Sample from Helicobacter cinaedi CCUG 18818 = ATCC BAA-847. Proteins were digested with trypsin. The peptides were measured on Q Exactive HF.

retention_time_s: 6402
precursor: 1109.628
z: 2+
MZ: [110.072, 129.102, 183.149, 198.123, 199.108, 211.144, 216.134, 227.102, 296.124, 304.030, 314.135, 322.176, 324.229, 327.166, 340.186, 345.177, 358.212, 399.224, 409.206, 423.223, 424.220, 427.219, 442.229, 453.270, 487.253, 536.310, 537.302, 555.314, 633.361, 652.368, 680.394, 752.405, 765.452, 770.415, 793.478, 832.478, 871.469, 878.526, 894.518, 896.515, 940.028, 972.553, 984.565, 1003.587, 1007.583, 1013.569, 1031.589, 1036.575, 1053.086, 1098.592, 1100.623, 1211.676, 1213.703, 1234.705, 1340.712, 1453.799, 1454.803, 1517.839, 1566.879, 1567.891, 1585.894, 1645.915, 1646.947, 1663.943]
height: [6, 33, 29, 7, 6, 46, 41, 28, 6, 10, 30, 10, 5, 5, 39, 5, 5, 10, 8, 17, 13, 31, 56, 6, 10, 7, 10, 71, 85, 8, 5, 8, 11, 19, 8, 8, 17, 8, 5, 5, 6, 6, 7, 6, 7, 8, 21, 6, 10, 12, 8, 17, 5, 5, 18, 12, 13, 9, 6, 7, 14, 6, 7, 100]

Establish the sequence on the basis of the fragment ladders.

In neutral form, the 2+ precursor at m/z 1109.628 has a mass of 2217.241 Da.

Stepping through the y ions from the C-terminus, beginning from water plus a proton (19.018):
y? 423.223: +404.205 = a gap, left open
y? 536.310: +113.087 = L/I
y? 633.361: +97.051 = P
y? 770.415: +137.054 = H
y? 871.469: +101.054 = T
y? 984.565: +113.096 = L/I
y? 1098.592: +114.027 = N
y? 1211.676: +113.084 = L/I
y? 1340.712: +129.036 = E
y? 1453.799: +113.087 = L/I
y? 1566.879: +113.080 = L/I
y? 1663.943: +97.064 = P
From the end of the y ladder to the whole peptide (MH+): 554.31 = a gap, left open

b-ion ladder, read starting at the N-terminus, from a single proton (1.007):
b2 211.144: +210.137 = maybe L/I + P; order not shown
b3 340.186: +129.042 = E
b4 427.219: +87.033 = S
b5 555.314: +128.095 = K
b6 652.368: +97.054 = P
b7 765.452: +113.084 = L/I
b8 878.526: +113.074 = L/I
b9 1007.583: +129.057 = E
b11 1234.705: +227.122 = maybe A + R, or L/I + N, or Q + V; order not shown
b? 1585.894: +351.189 = a gap, left open

Partial sequence: <210.137>ESKPLLELNLTHPL<404.205>. L is written for L/I.

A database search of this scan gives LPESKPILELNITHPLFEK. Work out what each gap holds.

210.137: LP, 210.137 by calculation
404.205: FEK, 404.206 by calculation
Whole peptide: calculated 2217.241 Da, measured 2217.241.

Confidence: 0.99
Labelled peaks: 110.072 (imm(H)); 129.102 (y(1)-H2O+); 183.149 (a(2)+); 198.123 (int. SK-H2O); 199.108 (int. PE-CO); 211.144 (b(2)+); 216.134 (int. SK); 227.102 (int. PE); 296.124 (int. PES-H2O); 314.135 (int. PES); 322.176 (b(3)-H2O+); 324.229 (int. PIL); 327.166 (int. ESK-H2O); 340.186 (b(3)+); 345.177 (int. ESK); 358.212 (int. PLF); 399.224 (a(4)+); 409.206 (b(4)-H2O+); 423.223 (y(3)+); 427.219 (b(4)+); 442.229 (int. PESK); 453.270 (int. PILE); 487.253 (int. PLFE); 536.310 (y(4)+); 537.302 (b(5)-H2O+); 555.314 (b(5)+); 633.361 (y(5)+); 652.368 (b(6)+); 680.394 (int. PILELN); 752.405 (y(6)-H2O+); 765.452 (b(7)+); 770.415 (y(6)+); 832.478 (y(14)++); 871.469 (y(7)+); 878.526 (b(8)+); 896.515 (y(15)++); 940.028 (y(16)++); 984.565 (y(8)+); 1007.583 (b(9)+); 1036.575 (b(18)++); 1053.086 (y(18)++); 1098.592 (y(9)+); 1100.623 (p-H2O++); 1211.676 (y(10)+); 1234.705 (b(11)+); 1340.712 (y(11)+); 1453.799 (y(12)+); 1454.803 (y(12)+ isotope); 1566.879 (y(13)+); 1567.891 (b(14)-H2O+); 1585.894 (b(14)+); 1645.915 (y(14)-H2O+); 1663.943 (y(14)+)